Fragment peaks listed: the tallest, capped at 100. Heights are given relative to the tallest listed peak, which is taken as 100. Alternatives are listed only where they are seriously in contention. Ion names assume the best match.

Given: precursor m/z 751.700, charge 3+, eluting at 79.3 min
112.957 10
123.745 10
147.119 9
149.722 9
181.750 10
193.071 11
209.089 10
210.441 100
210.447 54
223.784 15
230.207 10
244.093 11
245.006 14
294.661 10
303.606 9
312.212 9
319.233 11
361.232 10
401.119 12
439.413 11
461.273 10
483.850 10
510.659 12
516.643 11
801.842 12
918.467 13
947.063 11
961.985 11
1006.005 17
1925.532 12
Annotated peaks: y15 2+ = 918.47 | y16 2+ = 961.99 | b2 = 244.09
Proposed peptide: NESSPIYLASM(ox)LEHDYLVR
Posterior probability: 0.60
Precursor neutral mass: 2252.078 Da

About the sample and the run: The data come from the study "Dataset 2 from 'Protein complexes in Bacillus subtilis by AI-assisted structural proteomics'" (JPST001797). The analysed material came from Bacillus subtilis subsp. subtilis str. 168. Digest: trypsin. Instrument for these spectra: Q Exactive HF.